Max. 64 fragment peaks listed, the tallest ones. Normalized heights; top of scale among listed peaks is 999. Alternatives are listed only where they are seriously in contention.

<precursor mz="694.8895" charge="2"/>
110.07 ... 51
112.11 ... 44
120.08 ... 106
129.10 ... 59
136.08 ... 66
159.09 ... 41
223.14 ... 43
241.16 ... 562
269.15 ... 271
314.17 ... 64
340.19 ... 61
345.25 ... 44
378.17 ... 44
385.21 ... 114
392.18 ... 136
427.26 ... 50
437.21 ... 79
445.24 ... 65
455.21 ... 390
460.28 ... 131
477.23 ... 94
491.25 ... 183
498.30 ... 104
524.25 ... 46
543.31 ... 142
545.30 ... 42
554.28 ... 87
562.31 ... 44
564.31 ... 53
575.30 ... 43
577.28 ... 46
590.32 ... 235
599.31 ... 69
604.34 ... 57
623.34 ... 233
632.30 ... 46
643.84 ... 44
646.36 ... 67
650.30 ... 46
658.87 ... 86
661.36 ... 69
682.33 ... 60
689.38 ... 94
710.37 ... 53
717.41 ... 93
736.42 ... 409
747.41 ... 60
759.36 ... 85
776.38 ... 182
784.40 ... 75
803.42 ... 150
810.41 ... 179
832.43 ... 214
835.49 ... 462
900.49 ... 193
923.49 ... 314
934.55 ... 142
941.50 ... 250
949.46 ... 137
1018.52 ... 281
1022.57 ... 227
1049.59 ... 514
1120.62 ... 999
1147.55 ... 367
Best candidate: (+26)-ELADVVLYDVVK
Probability correct: 0.90
Modifications: an acetaldehyde adduct on the N-terminus; Error: +3.3 ppm; Explained intensity: 53%; Cleavages seen: 8 of 11; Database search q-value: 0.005; Protein: L-lactate dehydrogenase (BN1205_023290, A0A0F7UY31); Location: 32-43; Precursor neutral mass: 1387.764 Da; Order not shown by the fragments: E1-L2, V10-K12
Assignments:
y1-H2O+	129.10
Imm-Y	136.08
a2+	241.16
b2+	269.15
DVV internal	314.17
b3+	340.19
y3+	345.25
YDV internal	378.17
ADVV internal	385.21
LYD internal	392.18
DVVL internal	427.26
b4-H2O+	437.21
b4+	455.21
y4+	460.28
YDVV internal	477.23
VLYD internal	491.25
b5+	554.28
y5+	623.34
y6+	736.42
y7+	835.49
y8+	934.55
y9+	1049.59
y10+	1120.62

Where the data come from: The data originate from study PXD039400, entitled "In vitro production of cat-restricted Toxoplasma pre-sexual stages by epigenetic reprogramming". The study covers Homo sapiens and Toxoplasma gondii RH. The sample: strain: RH AP2XII-1 mAID / AP2XI-2 mAID; material: infected human foreskin fibroblast cells; genotype: AP2XII-1 and AP2XI-2 conditional double knockdown (auxin-inducible degron); treatment: indole-3-acetic acid (AP2 depletion); time: 48 h; medium: DMEM with 10% fetal bovine serum. The proteins had been digested by trypsin. The instrument was Q Exactive HF.